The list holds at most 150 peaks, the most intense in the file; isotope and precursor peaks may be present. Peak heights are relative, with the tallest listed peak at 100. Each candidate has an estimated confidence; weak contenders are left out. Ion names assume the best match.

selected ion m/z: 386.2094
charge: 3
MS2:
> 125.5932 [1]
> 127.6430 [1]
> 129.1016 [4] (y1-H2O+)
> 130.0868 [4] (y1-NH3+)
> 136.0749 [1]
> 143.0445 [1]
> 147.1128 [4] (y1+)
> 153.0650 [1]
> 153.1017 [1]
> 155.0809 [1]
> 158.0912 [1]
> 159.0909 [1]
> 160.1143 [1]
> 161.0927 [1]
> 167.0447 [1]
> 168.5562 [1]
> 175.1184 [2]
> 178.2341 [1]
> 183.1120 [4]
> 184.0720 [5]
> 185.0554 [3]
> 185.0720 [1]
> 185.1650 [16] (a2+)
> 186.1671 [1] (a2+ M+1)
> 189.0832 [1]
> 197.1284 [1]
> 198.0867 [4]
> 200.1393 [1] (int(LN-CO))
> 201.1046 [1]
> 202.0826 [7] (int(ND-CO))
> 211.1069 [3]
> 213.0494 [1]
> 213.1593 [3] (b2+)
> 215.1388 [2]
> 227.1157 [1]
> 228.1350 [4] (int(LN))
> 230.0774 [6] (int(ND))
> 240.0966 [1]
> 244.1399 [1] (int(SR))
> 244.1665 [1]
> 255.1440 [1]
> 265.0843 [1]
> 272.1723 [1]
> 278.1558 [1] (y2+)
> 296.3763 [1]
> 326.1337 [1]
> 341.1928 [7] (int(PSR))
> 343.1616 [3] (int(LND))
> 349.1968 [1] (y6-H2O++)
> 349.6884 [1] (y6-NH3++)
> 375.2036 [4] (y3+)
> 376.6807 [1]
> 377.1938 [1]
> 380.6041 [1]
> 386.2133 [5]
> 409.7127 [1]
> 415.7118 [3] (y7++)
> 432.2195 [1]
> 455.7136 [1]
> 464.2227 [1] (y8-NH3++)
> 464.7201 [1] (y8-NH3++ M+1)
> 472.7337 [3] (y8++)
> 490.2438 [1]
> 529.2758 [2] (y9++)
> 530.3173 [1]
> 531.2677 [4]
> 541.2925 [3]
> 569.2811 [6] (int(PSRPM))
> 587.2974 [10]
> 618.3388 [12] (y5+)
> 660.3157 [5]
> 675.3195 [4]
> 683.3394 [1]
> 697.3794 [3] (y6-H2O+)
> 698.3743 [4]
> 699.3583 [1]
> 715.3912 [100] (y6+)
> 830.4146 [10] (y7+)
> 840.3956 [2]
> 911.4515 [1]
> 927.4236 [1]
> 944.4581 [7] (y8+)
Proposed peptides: {"VLNDPSRPMK": "secure"}
Modified residues: none | Chemical formula: C49H85N15O15S | Calculated monoisotopic mass: 1155.6070 Da | Error: -0.6 ppm | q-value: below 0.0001 | Measured neutral mass: 1155.606 Da | Residues the ladder does not order: S6-R7

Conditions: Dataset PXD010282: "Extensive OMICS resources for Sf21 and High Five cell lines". Species listed for the study: Spodoptera frugiperda and Trichoplusia ni. Experimental condition: strain: High Five; material: cells; extract: tryptic peptides, high pH reversed-phase prefractionated; method: MaxQuant Andromeda peak list, HCD FTMS. Proteolytic enzyme: trypsin. Peaks come from MaxQuant's processed lists, in which most multiply charged fragments are given as 1+.